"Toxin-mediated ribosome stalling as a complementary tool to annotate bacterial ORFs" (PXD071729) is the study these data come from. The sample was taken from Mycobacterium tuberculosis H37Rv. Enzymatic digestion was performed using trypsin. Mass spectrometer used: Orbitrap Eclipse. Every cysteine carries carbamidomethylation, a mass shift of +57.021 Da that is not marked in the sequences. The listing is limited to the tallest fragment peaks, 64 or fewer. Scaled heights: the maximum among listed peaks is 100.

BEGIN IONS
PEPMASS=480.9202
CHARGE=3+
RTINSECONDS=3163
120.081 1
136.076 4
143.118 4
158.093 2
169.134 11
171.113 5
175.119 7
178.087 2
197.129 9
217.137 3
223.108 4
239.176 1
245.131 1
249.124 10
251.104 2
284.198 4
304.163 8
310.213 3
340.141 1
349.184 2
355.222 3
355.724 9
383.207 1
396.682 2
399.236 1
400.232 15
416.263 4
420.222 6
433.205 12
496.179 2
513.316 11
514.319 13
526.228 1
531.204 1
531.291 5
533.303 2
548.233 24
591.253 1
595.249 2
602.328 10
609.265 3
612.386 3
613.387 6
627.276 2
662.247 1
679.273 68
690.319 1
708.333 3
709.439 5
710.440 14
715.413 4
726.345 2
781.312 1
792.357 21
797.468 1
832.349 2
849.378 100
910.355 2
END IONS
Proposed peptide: SAEHTTVLADQLR
Certainty: 0.90
Not ruled out: -
Modifications: none | Error: +1.3 ppm | Explained intensity: 11% | Cleavages seen: 7 of 12 | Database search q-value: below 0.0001 | Protein's organism: Mycobacterium tuberculosis | Residues whose order the peaks leave open: S1-T5, Q11-L12
Fragment matches: 175.119 y1, 416.263 y3, 531.291 y4, 602.328 y5, 715.413 y6, 526.228 b5, 627.276 b6, 726.345 b7, 420.222 b8++, 158.093 y1-NH3, 399.236 y3-NH3, 609.265 b6-H2O, 708.333 b7-H2O
Probably mixed in: IGIMDEER, charge 2, m/z 481.74; its peaks: 171.113 b2, 284.198 b3, 304.163 y2, 433.205 y3, 548.233 y4, 679.273 y5, 792.357 y6, 849.378 y7